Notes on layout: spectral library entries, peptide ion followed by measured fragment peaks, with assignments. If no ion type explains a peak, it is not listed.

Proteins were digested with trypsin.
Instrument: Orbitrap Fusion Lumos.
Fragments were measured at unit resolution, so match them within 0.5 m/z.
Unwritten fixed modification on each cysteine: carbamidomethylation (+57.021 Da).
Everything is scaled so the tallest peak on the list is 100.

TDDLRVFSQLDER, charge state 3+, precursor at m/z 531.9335
175.18,5 y1
189.18,6 a2
217.19,17 b2
304.26,28 y2
419.31,12 y3
514.32,7 y4-H2O
575.54,10 y9^2+
601.40,8 b5
632.09,52 y10^2+
643.42,6 y5-NH3
660.41,13 y5
689.65,100 y11^2+
700.43,14 b6
730.45,6 y6-NH3
747.14,98 y12^2+
847.46,11 b7
894.48,6 y7
916.52,7 b8-H2O
934.51,8 b8
1062.57,10 b9
Confidence: near certain

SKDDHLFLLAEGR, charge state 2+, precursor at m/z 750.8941
232.25,9 y2
432.30,13 y4
446.25,9 b4
528.39,12 y9^2+ or y5-NH3
545.39,18 y5
555.31,10 a5
583.32,22 b5
585.74,6 y10^2+
643.56,24 y11^2+
658.46,22 y6
668.41,15 a6
678.35,6 b6-H2O
696.42,29 b6
707.59,8 y12^2+
742.14,26 parent-H2O^2+
805.53,100 y7
815.49,6 a7
843.40,18 b7
918.61,60 y8
928.51,7 a8
956.54,20 b8
1055.64,37 y9
1069.62,12 b9
1140.69,7 b10
1170.64,17 y10
1269.70,10 b11
1285.68,28 y11
Confidence: near certain